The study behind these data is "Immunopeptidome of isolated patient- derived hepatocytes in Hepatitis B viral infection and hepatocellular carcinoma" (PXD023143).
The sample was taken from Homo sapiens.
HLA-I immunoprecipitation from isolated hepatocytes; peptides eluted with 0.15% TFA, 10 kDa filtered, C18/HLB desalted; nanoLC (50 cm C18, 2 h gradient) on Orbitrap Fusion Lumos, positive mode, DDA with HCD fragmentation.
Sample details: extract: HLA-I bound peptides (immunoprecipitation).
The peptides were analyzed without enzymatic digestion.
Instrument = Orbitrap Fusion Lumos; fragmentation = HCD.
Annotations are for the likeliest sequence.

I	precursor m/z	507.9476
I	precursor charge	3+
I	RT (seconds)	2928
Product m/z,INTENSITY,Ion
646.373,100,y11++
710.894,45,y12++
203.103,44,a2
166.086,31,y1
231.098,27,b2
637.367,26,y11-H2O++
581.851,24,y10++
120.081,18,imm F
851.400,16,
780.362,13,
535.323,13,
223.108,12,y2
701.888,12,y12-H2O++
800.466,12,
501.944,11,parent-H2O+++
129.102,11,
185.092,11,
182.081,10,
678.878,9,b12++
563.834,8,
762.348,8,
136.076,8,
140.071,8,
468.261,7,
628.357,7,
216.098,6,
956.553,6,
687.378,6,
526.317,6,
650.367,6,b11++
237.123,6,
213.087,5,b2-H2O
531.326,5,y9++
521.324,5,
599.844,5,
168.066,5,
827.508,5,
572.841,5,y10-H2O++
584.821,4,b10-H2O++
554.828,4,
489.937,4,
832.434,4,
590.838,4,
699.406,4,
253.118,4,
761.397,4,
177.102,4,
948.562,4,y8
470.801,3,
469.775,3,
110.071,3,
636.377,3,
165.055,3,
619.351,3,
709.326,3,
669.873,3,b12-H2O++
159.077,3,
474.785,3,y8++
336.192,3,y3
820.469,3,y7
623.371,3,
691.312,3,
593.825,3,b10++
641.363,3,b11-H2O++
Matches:
1) TEETLKRAKEIGF - 0.99
Molecular formula: C67H112N18O22 | Error: +0.7 ppm | Bond coverage: 9 of 12 | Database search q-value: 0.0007 | Protein's organism: Homo sapiens